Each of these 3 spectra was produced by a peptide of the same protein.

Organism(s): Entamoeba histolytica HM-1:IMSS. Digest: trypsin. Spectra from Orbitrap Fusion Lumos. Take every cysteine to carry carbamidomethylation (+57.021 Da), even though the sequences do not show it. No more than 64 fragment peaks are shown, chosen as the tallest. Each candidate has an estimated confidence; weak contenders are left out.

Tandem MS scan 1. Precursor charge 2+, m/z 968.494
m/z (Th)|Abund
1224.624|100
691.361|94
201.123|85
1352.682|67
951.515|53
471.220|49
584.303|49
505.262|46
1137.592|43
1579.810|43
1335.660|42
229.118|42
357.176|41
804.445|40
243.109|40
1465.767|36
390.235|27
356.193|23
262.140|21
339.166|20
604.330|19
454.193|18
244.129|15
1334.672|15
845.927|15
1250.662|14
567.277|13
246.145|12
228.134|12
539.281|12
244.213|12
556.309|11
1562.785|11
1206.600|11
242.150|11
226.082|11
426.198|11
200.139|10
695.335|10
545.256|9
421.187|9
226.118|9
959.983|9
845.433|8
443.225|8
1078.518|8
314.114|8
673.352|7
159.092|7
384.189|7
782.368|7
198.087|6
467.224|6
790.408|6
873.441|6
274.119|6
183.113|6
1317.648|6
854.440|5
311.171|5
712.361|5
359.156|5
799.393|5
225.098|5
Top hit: DLQNLQSWFISVDKDK
How sure: 99%
Assigned peaks: 262.140 -> y2, 390.235 -> y3, 505.262 -> y4, 604.330 -> y5, 691.361 -> y6, 804.445 -> y7, 951.515 -> y8, 1137.592 -> y9, 1224.624 -> y10, 1352.682 -> y11, 1465.767 -> y12, 1579.810 -> y13, 790.408 -> y13++, 854.440 -> y14++, 229.118 -> b2, 357.176 -> b3, 471.220 -> b4, 584.303 -> b5, 712.361 -> b6, 799.393 -> b7, 244.129 -> y2-H2O, 673.352 -> y6-H2O, 1334.672 -> y11-H2O, 1335.660 -> y11-NH3, 1562.785 -> y13-NH3, 845.433 -> y14-H2O++, 845.927 -> y14-NH3++, 339.166 -> b3-H2O, 454.193 -> b4-NH3, 567.277 -> b5-NH3, 695.335 -> b6-NH3, 782.368 -> b7-NH3, 201.123 -> a2, 443.225 -> a4, 556.309 -> a5, 959.983 -> p-NH3++, 200.139 -> int. NL-CO, 228.134 -> int. NL, 242.150 -> int. LQ, 243.109 -> int. QN, 274.119 -> int. SW, 356.193 -> int. LQN, 359.156 -> int. DKD, 421.187 -> int. SWF, 159.092 -> W immonium

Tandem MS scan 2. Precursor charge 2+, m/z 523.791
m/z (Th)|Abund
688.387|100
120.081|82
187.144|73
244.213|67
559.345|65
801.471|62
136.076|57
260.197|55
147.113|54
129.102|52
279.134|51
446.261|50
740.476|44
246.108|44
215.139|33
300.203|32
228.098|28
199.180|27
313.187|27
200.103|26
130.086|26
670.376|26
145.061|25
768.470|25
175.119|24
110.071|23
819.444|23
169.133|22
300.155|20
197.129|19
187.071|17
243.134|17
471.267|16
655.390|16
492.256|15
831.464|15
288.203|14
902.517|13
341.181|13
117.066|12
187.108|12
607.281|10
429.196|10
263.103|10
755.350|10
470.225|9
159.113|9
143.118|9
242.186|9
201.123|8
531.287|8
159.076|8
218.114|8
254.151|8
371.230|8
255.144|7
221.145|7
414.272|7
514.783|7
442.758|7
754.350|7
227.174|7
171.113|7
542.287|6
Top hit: SGTLEIGELK
How sure: 99%
Assigned peaks: 147.113 -> y1, 260.197 -> y2, 446.261 -> y4, 559.345 -> y5, 688.387 -> y6, 801.471 -> y7, 902.517 -> y8, 145.061 -> b2, 246.108 -> b3, 129.102 -> y1-H2O, 130.086 -> y1-NH3, 242.186 -> y2-H2O, 371.230 -> y3-H2O, 670.376 -> y6-H2O, 442.758 -> y8-H2O++, 471.267 -> y9-H2O++, 228.098 -> b3-H2O, 341.181 -> b4-H2O, 470.225 -> b5-H2O, 117.066 -> a2, 218.114 -> a3, 514.783 -> p-H2O++, 300.155 -> int. EIG, 429.196 -> int. EIGE

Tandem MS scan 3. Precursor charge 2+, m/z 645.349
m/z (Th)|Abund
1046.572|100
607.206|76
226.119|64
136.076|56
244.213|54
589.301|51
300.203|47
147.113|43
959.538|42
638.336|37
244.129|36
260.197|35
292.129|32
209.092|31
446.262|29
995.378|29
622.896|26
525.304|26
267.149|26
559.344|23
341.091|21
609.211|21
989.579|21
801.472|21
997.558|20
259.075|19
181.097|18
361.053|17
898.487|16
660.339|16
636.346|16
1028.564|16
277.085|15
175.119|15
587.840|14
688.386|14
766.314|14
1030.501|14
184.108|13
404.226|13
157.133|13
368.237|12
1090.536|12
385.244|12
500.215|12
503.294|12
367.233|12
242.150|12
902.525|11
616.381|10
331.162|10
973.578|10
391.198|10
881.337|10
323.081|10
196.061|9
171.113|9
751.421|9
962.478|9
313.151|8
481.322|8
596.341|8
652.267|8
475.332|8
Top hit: DKSGTLEIGELK
How sure: 99%
Assigned peaks: 147.113 -> y1, 260.197 -> y2, 446.262 -> y4, 559.344 -> y5, 688.386 -> y6, 801.472 -> y7, 902.525 -> y8, 959.538 -> y9, 1046.572 -> y10, 587.840 -> y11++, 244.129 -> b2, 331.162 -> b3, 1030.501 -> b10, 1028.564 -> y10-H2O, 226.119 -> b2-H2O, 313.151 -> b3-H2O, 636.346 -> p-H2O++
Probably mixed in: YQVFLPHTAGR, charge 2, m/z 644.84; its peaks: 175.119 -> y1, 292.129 -> b2, 391.198 -> b3, 404.226 -> y4, 638.336 -> y6, 751.421 -> y7, 898.487 -> y8, 997.558 -> y9

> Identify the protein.
Grainin 2 (EHI_167310, A0A8U0WPU5).

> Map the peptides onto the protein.
DLQNLQSWFISVDKDK (44-59), DKSGTLEIGELK (58-69), SGTLEIGELK (60-69).

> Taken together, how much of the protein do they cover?
12% of the sequence (26 out of 213 residues).